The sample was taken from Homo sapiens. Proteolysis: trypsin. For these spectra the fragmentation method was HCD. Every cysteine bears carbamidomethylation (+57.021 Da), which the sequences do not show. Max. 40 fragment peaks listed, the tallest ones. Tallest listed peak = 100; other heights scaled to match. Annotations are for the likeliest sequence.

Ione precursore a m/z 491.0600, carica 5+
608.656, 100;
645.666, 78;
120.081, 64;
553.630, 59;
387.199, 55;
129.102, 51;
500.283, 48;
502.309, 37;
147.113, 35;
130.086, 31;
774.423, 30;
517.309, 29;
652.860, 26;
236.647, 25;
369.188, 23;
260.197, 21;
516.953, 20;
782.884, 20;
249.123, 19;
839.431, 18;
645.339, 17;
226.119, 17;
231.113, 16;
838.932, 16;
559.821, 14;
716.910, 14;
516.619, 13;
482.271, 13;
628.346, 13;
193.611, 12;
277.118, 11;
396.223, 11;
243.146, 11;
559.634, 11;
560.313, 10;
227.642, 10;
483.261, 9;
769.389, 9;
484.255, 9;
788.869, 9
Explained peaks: 147.113 -> y1+ +K, 260.197 -> y2+ +L, 502.309 -> y8++, 559.821 -> y9++ +D, 652.860 -> y10++ +W, 716.910 -> y11++ +K, 774.423 -> y12++ +D, 516.619 -> y12+++, 559.634 -> y13+++ +E, 608.656 -> y14+++ +F, 243.146 -> b2+ +NK, 387.199 -> b4+ +GS, 500.283 -> b5+ +L, 628.346 -> b6+ +Q, 129.102 -> y1-H2O+, 130.086 -> y1-NH3+, 226.119 -> b2-NH3+, 369.188 -> b4-H2O+, 482.271 -> b5-H2O+, 483.261 -> b5-NH3+, 249.123 -> FE-CO internal, 277.118 -> FE internal, 120.081 -> immonium F, 516.953 -> y12+++ M+1
Best candidate: NKGSLQFEDKWDFMRPIVLK, probability 0.90
Mods: none; Precursor mass error: -5.9 ppm; Organism: Homo sapiens; Precursor neutral mass: 2450.264 Da